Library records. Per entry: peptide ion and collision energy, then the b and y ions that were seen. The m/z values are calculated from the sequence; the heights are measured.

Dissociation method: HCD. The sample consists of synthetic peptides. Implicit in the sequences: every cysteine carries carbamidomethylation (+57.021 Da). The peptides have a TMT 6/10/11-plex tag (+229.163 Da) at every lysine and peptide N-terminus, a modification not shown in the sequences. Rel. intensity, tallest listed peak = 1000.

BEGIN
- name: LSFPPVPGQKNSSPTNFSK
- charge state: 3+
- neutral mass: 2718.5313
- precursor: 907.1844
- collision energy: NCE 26
ProductMz | relative abundance | Ion
343.25 | 350 | b1
376.28 | 200 | y1
430.29 | 500 | b2
463.31 | 150 | y2
577.35 | 800 | b3
610.38 | 100 | y3
674.41 | 100 | b4
724.42 | 50 | y4
755.46 | 100 | b10++
784.45 | 100 | y10++
812.48 | 50 | b11++
848.48 | 50 | y11++
856.00 | 50 | b12++
870.53 | 300 | b6
899.52 | 150 | b13++
922.52 | 300 | y6
925.51 | 1000 | y13++
975.05 | 50 | y14++
1009.55 | 100 | y7
1023.57 | 150 | y15++
1055.59 | 50 | b16++
1072.10 | 950 | y16++
1096.58 | 100 | y8
1145.63 | 50 | y17++
1189.15 | 100 | y18++
1210.63 | 100 | y9
1850.02 | 100 | y13
END

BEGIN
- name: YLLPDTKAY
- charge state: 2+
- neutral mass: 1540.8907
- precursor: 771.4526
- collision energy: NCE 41
ProductMz | relative abundance | Ion
393.23 | 1000 | b1
506.32 | 920 | b2
610.38 | 100 | y3
619.40 | 400 | b3
645.40 | 40 | b7++
711.42 | 320 | y4
826.45 | 50 | y5
831.48 | 120 | b5
923.50 | 390 | y6
932.53 | 20 | b6
1036.59 | 70 | y7
1149.67 | 30 | y8
END

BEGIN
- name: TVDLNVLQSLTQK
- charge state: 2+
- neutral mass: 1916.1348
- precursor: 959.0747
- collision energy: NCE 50
ProductMz | relative abundance | Ion
331.22 | 410 | b1
376.28 | 130 | y1
430.29 | 150 | b2
504.33 | 50 | y2
545.31 | 1000 | b3
605.38 | 40 | y3
658.40 | 180 | b4
718.47 | 10 | y4
744.44 | 110 | y11++
772.44 | 370 | b5
805.50 | 10 | y5
871.51 | 70 | b6
984.59 | 20 | b7
END

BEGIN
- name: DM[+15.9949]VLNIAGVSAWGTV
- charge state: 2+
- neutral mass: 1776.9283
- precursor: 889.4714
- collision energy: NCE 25
ProductMz | relative abundance | Ion
219.13 | 118 | y2
462.23 | 329 | y4
620.30 | 145 | y6
704.39 | 171 | b4
818.43 | 250 | b5
931.51 | 579 | b6
1002.55 | 513 | b7
1059.57 | 487 | b8
1158.64 | 1000 | b9
1245.67 | 276 | b10
1316.71 | 737 | b11
1502.79 | 158 | b12
END

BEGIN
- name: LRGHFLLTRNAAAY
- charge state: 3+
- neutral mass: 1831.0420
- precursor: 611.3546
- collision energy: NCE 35
ProductMz | relative abundance | Ion
182.08 | 1000 | y1
250.18 | 200 | b2++
253.12 | 380 | y2
278.69 | 100 | b3++
343.25 | 80 | b1
347.22 | 230 | b4++
420.76 | 390 | b5++
477.30 | 400 | b6++
499.36 | 50 | b2
533.84 | 300 | b7++
584.36 | 180 | b8++
662.41 | 70 | b9++
665.34 | 40 | y6
693.44 | 110 | b4
719.44 | 60 | b10++
754.95 | 120 | b11++
766.38 | 230 | y7
790.47 | 240 | b12++
825.99 | 150 | b13++
840.50 | 70 | b5
879.47 | 500 | y8
992.55 | 270 | y9
1139.62 | 140 | y10
1333.70 | 40 | y12
END

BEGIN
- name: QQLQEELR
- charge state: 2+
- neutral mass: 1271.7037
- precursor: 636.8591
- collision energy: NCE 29
ProductMz | relative abundance | Ion
175.12 | 350 | y1
288.20 | 1000 | y2
358.23 | 230 | b1
417.25 | 230 | y3
486.29 | 160 | b2
546.29 | 30 | y4
599.37 | 190 | b3
674.35 | 70 | y5
727.43 | 170 | b4
787.43 | 90 | y6
856.47 | 320 | b5
915.49 | 210 | y7
985.52 | 1000 | b6
1098.60 | 220 | b7
END

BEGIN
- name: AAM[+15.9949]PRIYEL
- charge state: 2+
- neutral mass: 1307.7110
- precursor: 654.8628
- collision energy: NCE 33
ProductMz | relative abundance | Ion
132.10 | 74 | y1
261.14 | 103 | y2
301.21 | 588 | b1
372.24 | 441 | b2
386.72 | 412 | b5++
424.21 | 147 | y3
443.26 | 88 | b6++
519.28 | 721 | b3
524.79 | 191 | b7++
589.32 | 1000 | b8++
790.45 | 397 | y6
1008.52 | 177 | y8
END

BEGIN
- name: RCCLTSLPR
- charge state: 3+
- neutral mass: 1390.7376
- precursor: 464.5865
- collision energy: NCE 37
ProductMz | relative abundance | Ion
175.12 | 640 | y1
193.64 | 110 | b1++
272.17 | 440 | y2
273.65 | 220 | b2++
353.67 | 180 | b3++
385.26 | 160 | y3
386.27 | 80 | b1
410.21 | 80 | b4++
460.74 | 280 | b5++
472.29 | 760 | y4
503.74 | 80 | y8++
504.25 | 880 | b6++
546.30 | 400 | b2
560.79 | 290 | b7++
573.34 | 1000 | y5
686.42 | 250 | y6
706.33 | 20 | b3
819.42 | 20 | b4
846.45 | 130 | y7
920.46 | 40 | b5
1006.48 | 120 | y8
1007.50 | 200 | b6
1120.58 | 30 | b7
END

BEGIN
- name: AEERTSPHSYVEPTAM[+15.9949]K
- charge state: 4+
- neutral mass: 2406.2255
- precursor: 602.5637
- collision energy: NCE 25
ProductMz | relative abundance | Ion
262.16 | 60 | y2++
297.68 | 120 | y3++
348.20 | 20 | y4++
376.28 | 160 | y1
379.87 | 10 | b8+++
396.73 | 640 | y5++
408.88 | 40 | b9+++
430.25 | 20 | b2
452.24 | 20 | b6++
461.25 | 30 | y6++
463.23 | 80 | b10+++
496.25 | 110 | b11+++
523.31 | 230 | y2
539.27 | 550 | b12+++
569.30 | 50 | b8++
571.62 | 130 | b13+++
592.32 | 60 | y8++
594.35 | 190 | y3
605.30 | 120 | b14+++
612.81 | 30 | b9++
628.98 | 30 | b15+++
694.34 | 80 | b10++
695.40 | 70 | y4
743.88 | 160 | b11++
792.45 | 200 | y5
808.40 | 1000 | b12++
907.45 | 90 | b14++
942.97 | 50 | b15++
END

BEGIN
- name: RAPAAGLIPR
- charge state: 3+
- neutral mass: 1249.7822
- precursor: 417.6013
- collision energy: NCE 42
ProductMz | relative abundance | Ion
175.12 | 775 | y1
193.64 | 938 | b1++
229.16 | 75 | b2++
272.17 | 962 | y2
277.68 | 100 | b3++
313.20 | 125 | b4++
313.70 | 38 | y6++
348.72 | 150 | b5++
349.22 | 62 | y7++
377.23 | 1000 | b6++
385.26 | 300 | y3
386.27 | 162 | b1
397.75 | 25 | y8++
433.77 | 375 | b7++
457.31 | 38 | b2
490.32 | 25 | b8++
498.34 | 125 | y4
554.36 | 25 | b3
555.36 | 462 | y5
625.40 | 38 | b4
626.40 | 350 | y6
696.44 | 25 | b5
697.44 | 162 | y7
753.46 | 325 | b6
794.49 | 162 | y8
865.53 | 62 | y9
866.54 | 112 | b7
END

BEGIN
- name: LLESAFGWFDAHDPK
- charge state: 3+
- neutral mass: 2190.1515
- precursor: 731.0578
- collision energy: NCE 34
ProductMz | relative abundance | Ion
343.25 | 60 | b1
363.21 | 110 | y4++
376.28 | 90 | y1
398.73 | 50 | y5++
456.24 | 30 | y6++
456.34 | 40 | b2
473.33 | 1000 | y2
529.78 | 40 | y7++
585.38 | 70 | b3
588.36 | 150 | y3
622.82 | 10 | y8++
651.33 | 10 | y9++
672.41 | 70 | b4
725.41 | 100 | y4
743.45 | 160 | b5
796.45 | 30 | y5
802.41 | 20 | b12++
859.92 | 100 | b13++
890.52 | 120 | b6
911.48 | 40 | y6
947.54 | 260 | b7
1058.55 | 30 | y7
1133.62 | 60 | b8
1280.69 | 20 | b9
1395.71 | 70 | b10
1466.75 | 50 | b11
END

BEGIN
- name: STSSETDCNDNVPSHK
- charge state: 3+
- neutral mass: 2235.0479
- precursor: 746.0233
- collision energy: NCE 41
ProductMz | relative abundance | Ion
257.17 | 420 | y2++
300.69 | 220 | y3++
317.20 | 120 | b1
349.21 | 200 | y4++
376.28 | 670 | y1
418.25 | 130 | b2
505.28 | 200 | b3
513.33 | 330 | y2
592.31 | 220 | b4
600.37 | 310 | y3
697.42 | 1000 | y4
721.36 | 560 | b5
796.49 | 30 | y5
822.40 | 230 | b6
910.53 | 20 | y6
937.43 | 560 | b7
1097.46 | 70 | b8
1211.50 | 20 | b9
1326.53 | 120 | b10
1440.57 | 100 | b11
END

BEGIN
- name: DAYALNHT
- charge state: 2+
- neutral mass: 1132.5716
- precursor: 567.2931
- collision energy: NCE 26
ProductMz | relative abundance | Ion
257.12 | 290 | y2
345.20 | 30 | b1
371.17 | 90 | y3
416.23 | 20 | b2
484.25 | 20 | y4
507.76 | 520 | b7++
555.29 | 20 | y5
579.30 | 90 | b3
650.33 | 290 | b4
763.42 | 380 | b5
789.39 | 10 | y7
877.46 | 1000 | b6
END